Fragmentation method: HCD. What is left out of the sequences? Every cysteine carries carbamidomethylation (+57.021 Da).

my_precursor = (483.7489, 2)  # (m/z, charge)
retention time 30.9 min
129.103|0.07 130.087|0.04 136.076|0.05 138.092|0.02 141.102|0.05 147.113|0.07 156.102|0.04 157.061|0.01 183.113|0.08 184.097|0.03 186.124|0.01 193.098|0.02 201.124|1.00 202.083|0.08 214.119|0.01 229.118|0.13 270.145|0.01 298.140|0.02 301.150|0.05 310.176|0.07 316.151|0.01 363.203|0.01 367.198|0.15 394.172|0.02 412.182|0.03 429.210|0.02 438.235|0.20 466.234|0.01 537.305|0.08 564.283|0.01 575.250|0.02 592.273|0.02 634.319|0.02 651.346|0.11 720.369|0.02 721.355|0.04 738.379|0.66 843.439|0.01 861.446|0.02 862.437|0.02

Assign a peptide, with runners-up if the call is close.
#1 DLSNVAGYK - near certain, 99%

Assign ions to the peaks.
y1-H2O (129.10), y1-NH3 (130.09), immonium Y (136.08), y1 (147.11), internal-NV-CO (186.12), a2 (201.12), internal-SN (202.08), internal-NV (214.12), b2 (229.12), b3-H2O (298.14), internal-SNV (301.15), y2 (310.18), b3 (316.15), y3 (367.20), b4-H2O (412.18), y4 (438.24), y5 (537.31), y6-NH3 (634.32), y6 (651.35), y7-H2O (720.37), y7-NH3 (721.36), y7 (738.38)

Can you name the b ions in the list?
b2 and b3.

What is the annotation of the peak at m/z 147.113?
The annotation at m/z 147.113 is y1, which stands for the last residue (K), charge 1+.

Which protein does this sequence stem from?
Protein kinase C and casein kinase substrate in neurons protein 2 (PACSIN2, Q9UNF0), residues 256 to 264.